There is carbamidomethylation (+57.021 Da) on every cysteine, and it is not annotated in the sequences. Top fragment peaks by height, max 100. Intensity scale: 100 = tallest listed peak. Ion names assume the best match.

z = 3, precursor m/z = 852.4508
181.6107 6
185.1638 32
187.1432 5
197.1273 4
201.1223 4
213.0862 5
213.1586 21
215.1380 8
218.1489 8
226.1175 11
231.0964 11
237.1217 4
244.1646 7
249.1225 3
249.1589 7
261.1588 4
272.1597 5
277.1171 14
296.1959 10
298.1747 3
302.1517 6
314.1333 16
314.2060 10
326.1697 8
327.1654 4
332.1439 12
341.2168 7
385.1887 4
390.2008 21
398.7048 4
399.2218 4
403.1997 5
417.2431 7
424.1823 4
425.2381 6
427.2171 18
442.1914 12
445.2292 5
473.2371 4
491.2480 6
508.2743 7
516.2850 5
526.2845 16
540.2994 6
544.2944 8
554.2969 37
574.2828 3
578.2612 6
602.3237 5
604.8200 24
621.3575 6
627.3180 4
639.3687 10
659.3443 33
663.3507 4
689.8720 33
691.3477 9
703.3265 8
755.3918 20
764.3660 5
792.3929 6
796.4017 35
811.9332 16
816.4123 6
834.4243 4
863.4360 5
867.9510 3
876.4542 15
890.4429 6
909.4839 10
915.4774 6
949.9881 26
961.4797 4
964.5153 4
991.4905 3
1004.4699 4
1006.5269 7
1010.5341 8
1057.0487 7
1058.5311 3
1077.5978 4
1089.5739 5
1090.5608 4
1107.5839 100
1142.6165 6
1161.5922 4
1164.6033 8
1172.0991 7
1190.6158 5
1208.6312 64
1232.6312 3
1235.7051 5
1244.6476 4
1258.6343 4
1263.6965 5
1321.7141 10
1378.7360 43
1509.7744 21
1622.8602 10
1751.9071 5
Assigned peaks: y2 at 218.1489 | y4 at 417.2431 | y6 at 602.3237 | y7 at 659.3443 | y8 at 796.4017 | y8++ at 398.7048 | y9 at 909.4839 | y10 at 1010.5341 | y11 at 1107.5839 | y11++ at 554.2969 | y12 at 1208.6312 | y12++ at 604.8200 | y13 at 1321.7141 | y14 at 1378.7360 | y14++ at 689.8720 | y15 at 1509.7744 | y15++ at 755.3918 | y16 at 1622.8602 | y16++ at 811.9332 | y17 at 1751.9071 | y17++ at 876.4542 | y18++ at 949.9881 | y19++ at 1006.5269 | y20++ at 1057.0487 | y22++ at 1172.0991 | b2 at 213.1586 | b3 at 314.2060 | b5 at 544.2944 | y2-NH3 at 201.1223 | y11-H2O at 1089.5739 | y11-NH3 at 1090.5608 | y12-H2O at 1190.6158 | b3-H2O at 296.1959 | b4-H2O at 425.2381 | b5-H2O at 526.2845 | b6-H2O at 639.3687 | b8-H2O at 915.4774 | a2 at 185.1638 | internal LT-CO at 187.1432 | internal LT-H2O at 197.1273 | internal TE-H2O at 213.0862 | internal LT at 215.1380 | internal TE at 231.0964 | internal FE-CO at 249.1225 | internal IF at 261.1588 | internal GIT at 272.1597 | internal FE at 277.1171 | internal LMG at 302.1517 | internal TET-H2O at 314.1333 | internal TET at 332.1439 | internal IFE at 390.2008 | internal MGIT at 403.1997 | internal LTET at 445.2292 | internal ETIF at 491.2480
Possible peptides: {"VLTETIFELMGITPTLHGGQAQAK": "99%"}
Modified residues: none | Formula: C114H187N29O35S | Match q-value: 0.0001 | Neutral mass: 2554.331 Da | Order taken from the database: V1-L2, G19-Q20, A21-Q22, A23-K24

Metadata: Proteolysis: trypsin. These are HCD spectra acquired on Orbitrap Fusion Lumos.